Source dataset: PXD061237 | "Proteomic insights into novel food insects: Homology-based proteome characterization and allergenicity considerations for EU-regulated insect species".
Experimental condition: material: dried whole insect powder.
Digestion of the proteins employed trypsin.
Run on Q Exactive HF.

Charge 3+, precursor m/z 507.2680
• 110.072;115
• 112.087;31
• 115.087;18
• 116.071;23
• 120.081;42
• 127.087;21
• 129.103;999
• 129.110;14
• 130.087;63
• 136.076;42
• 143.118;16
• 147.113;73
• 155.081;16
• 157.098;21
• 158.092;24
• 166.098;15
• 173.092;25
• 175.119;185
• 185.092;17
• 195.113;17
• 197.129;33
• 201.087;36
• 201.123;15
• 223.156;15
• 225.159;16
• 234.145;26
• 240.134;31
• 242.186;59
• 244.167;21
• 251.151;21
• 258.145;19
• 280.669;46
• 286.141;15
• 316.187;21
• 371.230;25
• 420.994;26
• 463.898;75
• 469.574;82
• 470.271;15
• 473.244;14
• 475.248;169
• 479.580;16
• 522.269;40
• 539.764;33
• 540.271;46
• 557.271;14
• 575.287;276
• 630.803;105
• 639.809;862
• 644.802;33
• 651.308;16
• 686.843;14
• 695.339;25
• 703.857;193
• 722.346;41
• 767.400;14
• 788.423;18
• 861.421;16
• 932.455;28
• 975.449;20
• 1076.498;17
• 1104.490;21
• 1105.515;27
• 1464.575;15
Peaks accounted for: y11 2+ 639.809 | y10 2+ 575.287 | y12 2+ 703.857 | y1 175.119 | y8 2+ 475.248 | y11-H2O 2+ 630.803 | y12 3+ 469.574 | b2 242.186 | imm F 120.081 | y6 722.346 | y4 522.269 | int. EA 201.087 | y9 2+ 539.764 | int. KE-H2O 240.134 | imm R-NH3 112.087 | y8-NH3 932.455 | int. EA-CO 173.092 | y12-NH3 2+ 695.339 | b3 371.230 | y1-NH3 158.092 | int. KE 258.145 | b2-NH3 225.159 | y5 651.308 | y7-NH3 861.421
Candidates:
1. LKEAEARAEFAER, 0.99
Calculated monoisotopic mass: 1518.7791 Da; Precursor error: +2.0 ppm; Cleavages seen: 9 of 12; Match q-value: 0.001; Neutral mass: 1518.782 Da